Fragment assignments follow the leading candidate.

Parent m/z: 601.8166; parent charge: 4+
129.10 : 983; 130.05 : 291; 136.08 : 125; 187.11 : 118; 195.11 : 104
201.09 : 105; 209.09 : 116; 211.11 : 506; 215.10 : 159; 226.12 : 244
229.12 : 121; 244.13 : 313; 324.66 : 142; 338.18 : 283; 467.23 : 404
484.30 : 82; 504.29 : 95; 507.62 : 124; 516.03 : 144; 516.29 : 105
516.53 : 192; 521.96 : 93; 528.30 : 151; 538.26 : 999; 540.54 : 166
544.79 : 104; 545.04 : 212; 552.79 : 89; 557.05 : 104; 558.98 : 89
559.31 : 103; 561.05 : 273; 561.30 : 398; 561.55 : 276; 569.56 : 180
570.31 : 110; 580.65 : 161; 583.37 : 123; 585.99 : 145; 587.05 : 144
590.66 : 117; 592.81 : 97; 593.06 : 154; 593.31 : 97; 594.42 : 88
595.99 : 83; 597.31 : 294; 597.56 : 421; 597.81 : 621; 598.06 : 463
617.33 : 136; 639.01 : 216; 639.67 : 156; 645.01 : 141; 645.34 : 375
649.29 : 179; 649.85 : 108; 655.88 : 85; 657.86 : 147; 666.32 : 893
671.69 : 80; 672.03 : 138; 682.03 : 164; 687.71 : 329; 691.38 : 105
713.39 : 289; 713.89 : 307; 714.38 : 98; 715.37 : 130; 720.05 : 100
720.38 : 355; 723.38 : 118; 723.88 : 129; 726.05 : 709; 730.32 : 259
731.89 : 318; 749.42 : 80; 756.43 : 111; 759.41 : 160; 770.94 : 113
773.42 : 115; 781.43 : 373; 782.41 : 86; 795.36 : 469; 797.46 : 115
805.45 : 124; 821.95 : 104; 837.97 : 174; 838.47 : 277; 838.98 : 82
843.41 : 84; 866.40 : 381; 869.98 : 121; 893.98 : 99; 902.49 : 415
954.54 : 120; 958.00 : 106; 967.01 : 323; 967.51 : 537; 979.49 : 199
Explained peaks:
338.18	y2
467.23	y3
538.26	y4
666.32	y5
795.36	y6
866.40	y7
979.49	y8
731.89	y12²⁺
781.43	y13²⁺
837.97	y14²⁺
558.98	y14³⁺
902.49	y15²⁺
967.01	y16²⁺
645.01	y16³⁺
687.71	y17³⁺
516.03	y17⁴⁺
726.05	y18³⁺
544.79	y18⁴⁺
569.56	y19⁴⁺
130.05	b1
229.12	b2
730.32	b6
843.41	b7
713.39	b12²⁺
805.45	b14²⁺
869.98	b15²⁺
649.29	y5-NH3
324.66	y5-H2O²⁺
723.38	y12-NH3²⁺
893.98	y15-NH3²⁺
958.00	y16-H2O²⁺
211.11	b2-H2O
597.31	prec-H2O⁴⁺
597.56	prec-NH3⁴⁺
187.11	internal VD-CO
201.09	internal AE
215.10	internal VD
244.13	internal DK
484.30	internal QRAK
136.08	imm(Y)
516.29	y17⁴⁺ isotope
516.53	y17⁴⁺ 2nd isotope
545.04	y18⁴⁺ isotope
559.31	y14³⁺ isotope
597.81	prec-NH3⁴⁺ isotope
598.06	prec-NH3⁴⁺ 2nd isotope
713.89	b12²⁺ isotope
723.88	y12-NH3²⁺ isotope
838.47	y14²⁺ isotope
967.51	y16²⁺ isotope
Best match: [Acetyl]-SVDKEELVQRAKLAEQAERY (confidence 99%)
PTMs: acetylation on the N-terminus
Formula: C103H170N30O36
Monoisotopic mass: 2403.2394 Da
Protein match: 14-3-3 protein zeta (LOC113496323, A0A7E5VT04)
Protein positions: 2-21
Observed mass: 2403.237 Da

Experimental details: Sample: Trichoplusia ni. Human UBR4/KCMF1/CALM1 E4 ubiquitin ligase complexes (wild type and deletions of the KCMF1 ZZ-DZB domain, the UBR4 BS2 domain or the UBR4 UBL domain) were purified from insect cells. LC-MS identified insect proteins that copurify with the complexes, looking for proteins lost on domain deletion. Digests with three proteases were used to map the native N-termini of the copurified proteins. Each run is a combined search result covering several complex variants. The sample: strain: High Five cells; material: purified recombinant human UBR4/KCMF1/CALM1 complex with copurified insect proteins; extract: HisTrap affinity and size-exclusion purification. Protease used: Asp-N. The peptide ions were fragmented by HCD; the mass spectrometer was Orbitrap Exploris 480.